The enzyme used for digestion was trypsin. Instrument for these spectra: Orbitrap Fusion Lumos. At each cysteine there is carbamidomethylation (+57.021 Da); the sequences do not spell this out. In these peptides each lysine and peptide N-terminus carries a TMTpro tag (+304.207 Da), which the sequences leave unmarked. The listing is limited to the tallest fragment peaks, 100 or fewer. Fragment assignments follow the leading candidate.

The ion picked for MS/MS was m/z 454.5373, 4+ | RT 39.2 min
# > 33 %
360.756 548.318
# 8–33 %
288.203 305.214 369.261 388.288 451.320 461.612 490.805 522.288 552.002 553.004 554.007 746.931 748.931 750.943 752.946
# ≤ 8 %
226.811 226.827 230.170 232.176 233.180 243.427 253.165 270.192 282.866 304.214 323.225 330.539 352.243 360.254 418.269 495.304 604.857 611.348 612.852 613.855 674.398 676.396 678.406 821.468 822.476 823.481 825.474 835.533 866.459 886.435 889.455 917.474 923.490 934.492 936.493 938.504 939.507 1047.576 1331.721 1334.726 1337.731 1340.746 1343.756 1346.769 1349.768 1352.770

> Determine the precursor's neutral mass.
1814.120 Da, which is the difference m/z − 1.00728 multiplied by 4.

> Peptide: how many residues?
Residues: 7.

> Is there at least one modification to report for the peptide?
None.

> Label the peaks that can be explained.
y1+ +K 451.320, y2++ +R 304.214, y3++ +L 360.756, y4+ +D 835.533, y4++ 418.269, b1++ +K 369.261, b3++ +QD 490.805, b4++ +D 548.318, b5++ +L 604.857, y3-NH3++ 352.243, b6-NH3++ 674.398, int. LR 270.192, whole tag 305.214

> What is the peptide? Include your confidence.
KQDDLRK (firm, 99%)